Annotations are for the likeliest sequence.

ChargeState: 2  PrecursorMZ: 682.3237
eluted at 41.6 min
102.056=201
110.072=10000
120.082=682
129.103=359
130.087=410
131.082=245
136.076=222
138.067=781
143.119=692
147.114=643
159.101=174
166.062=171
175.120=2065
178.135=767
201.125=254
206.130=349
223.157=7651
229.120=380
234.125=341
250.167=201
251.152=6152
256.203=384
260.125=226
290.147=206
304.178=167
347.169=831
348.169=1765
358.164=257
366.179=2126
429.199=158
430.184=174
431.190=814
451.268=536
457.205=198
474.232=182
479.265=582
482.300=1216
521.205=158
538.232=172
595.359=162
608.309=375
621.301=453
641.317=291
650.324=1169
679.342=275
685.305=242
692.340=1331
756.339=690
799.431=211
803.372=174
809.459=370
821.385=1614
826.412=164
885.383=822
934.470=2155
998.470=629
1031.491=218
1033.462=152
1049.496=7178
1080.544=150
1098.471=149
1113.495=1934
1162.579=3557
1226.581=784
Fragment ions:
y1 175.120
y2 290.147
y4 538.232
y5 685.305
y6 756.339
y7 885.383
y8 998.470
y9 1113.495
y10 1226.581
b2 251.152
b3 366.179
b4 479.265
b5 608.309
b6 679.342
b7 826.412
y4-CH4SO 474.232
y4-NH3 521.205
y5-CH4SO 621.301
y6-CH4SO 692.340
y7-CH4SO 821.385
y8-CH4SO 934.470
y9-CH4SO 1049.496
y10-CH4SO 1162.579
b3-H2O 348.169
a2 223.157
a4 451.268
precursor-CH4SO^2 650.324
LD-CO internal 201.125
LD internal 229.120
DIE internal 358.164
DIEA internal 429.199
E immonium 102.056
H immonium 110.072
F immonium 120.082
Peptide: HLDIEAFTM(ox)DR, probability 99%
Elemental formula: C58H90N16O20S | Theoretical neutral mass: 1362.6238 Da | Precursor mass error: +6.6 ppm | Bond coverage: 9 of 10 | Source protein: Argininosuccinate synthase (ASS1, P00966) | Protein positions: 294-304 | Taxon: Homo sapiens

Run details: The analysed material came from Homo sapiens. Sample conditions: clinical group: histologically normal; time: adult; material: liver; extract: basic reversed-phase peptide fractionation; method: basic reversed-phase fractionation, LTQ Orbitrap Velos; fraction: 08. The method of fragmentation was HCD.